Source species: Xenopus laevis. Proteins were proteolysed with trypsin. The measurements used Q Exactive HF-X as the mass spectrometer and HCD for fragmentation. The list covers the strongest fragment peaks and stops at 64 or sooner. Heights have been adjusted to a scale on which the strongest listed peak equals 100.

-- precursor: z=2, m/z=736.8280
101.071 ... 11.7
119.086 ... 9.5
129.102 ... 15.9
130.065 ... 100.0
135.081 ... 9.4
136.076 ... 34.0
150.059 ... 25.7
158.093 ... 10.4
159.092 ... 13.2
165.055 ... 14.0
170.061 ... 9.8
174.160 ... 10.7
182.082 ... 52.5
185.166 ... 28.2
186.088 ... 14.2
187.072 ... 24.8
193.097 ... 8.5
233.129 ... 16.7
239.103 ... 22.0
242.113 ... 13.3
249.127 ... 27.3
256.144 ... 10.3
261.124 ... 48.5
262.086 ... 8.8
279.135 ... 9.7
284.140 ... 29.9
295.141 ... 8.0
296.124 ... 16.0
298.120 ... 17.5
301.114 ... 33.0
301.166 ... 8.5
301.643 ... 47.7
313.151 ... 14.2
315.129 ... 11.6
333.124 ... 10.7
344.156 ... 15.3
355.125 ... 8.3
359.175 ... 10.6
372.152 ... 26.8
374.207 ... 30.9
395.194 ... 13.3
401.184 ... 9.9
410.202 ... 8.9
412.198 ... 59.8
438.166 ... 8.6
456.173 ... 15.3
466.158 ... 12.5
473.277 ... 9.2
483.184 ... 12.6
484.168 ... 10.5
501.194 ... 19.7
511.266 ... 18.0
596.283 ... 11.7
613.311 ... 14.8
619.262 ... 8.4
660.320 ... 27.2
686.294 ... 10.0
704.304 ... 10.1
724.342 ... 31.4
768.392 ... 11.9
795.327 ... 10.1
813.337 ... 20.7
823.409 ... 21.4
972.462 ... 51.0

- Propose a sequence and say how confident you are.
  GENAEPGSAPWQVM
Match confidence: 99%

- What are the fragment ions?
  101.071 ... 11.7 [imm(Q)]
119.086 ... 9.5 [?]
129.102 ... 15.9 [?]
130.065 ... 100.0 [?]
135.081 ... 9.4 [?]
136.076 ... 34.0 [?]
150.059 ... 25.7 [y1]
158.093 ... 10.4 [?]
159.092 ... 13.2 [imm(W)]
165.055 ... 14.0 [?]
170.061 ... 9.8 [?]
174.160 ... 10.7 [?]
182.082 ... 52.5 [?]
185.166 ... 28.2 [?]
186.088 ... 14.2 [?]
187.072 ... 24.8 [b2]
193.097 ... 8.5 [?]
233.129 ... 16.7 [?]
239.103 ... 22.0 [?]
242.113 ... 13.3 [internal PGS]
249.127 ... 27.3 [y2]
256.144 ... 10.3 [?]
261.124 ... 48.5 [?]
262.086 ... 8.8 [?]
279.135 ... 9.7 [?]
284.140 ... 29.9 [?]
295.141 ... 8.0 [?]
296.124 ... 16.0 [?]
298.120 ... 17.5 [?]
301.114 ... 33.0 [b3]
301.166 ... 8.5 [?]
301.643 ... 47.7 [?]
313.151 ... 14.2 [internal PGSA]
315.129 ... 11.6 [internal ENA]
333.124 ... 10.7 [?]
344.156 ... 15.3 [a4]
355.125 ... 8.3 [b4-NH3]
359.175 ... 10.6 [y3-H2O]
372.152 ... 26.8 [b4]
374.207 ... 30.9 [?]
395.194 ... 13.3 [?]
401.184 ... 9.9 [?]
410.202 ... 8.9 [internal PGSAP]
412.198 ... 59.8 [internal PWQ]
438.166 ... 8.6 [?]
456.173 ... 15.3 [?]
466.158 ... 12.5 [?]
473.277 ... 9.2 [?]
483.184 ... 12.6 [b5-H2O]
484.168 ... 10.5 [b5-NH3]
501.194 ... 19.7 [b5]
511.266 ... 18.0 [internal PWQV]
596.283 ... 11.7 [internal PGSAPW]
613.311 ... 14.8 [?]
619.262 ... 8.4 [?]
660.320 ... 27.2 [y5]
686.294 ... 10.0 [?]
704.304 ... 10.1 [?]
724.342 ... 31.4 [?]
768.392 ... 11.9 [?]
795.327 ... 10.1 [b9-H2O]
813.337 ... 20.7 [b9]
823.409 ... 21.4 [?]
972.462 ... 51.0 [y9]

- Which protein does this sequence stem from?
  Prothrombin (LOC443652, Q6GNK4), residues 360 to 373 (other genes whose proteins hold it: 2).

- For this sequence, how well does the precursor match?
  Expected m/z 736.8274; deviation +0.9 ppm.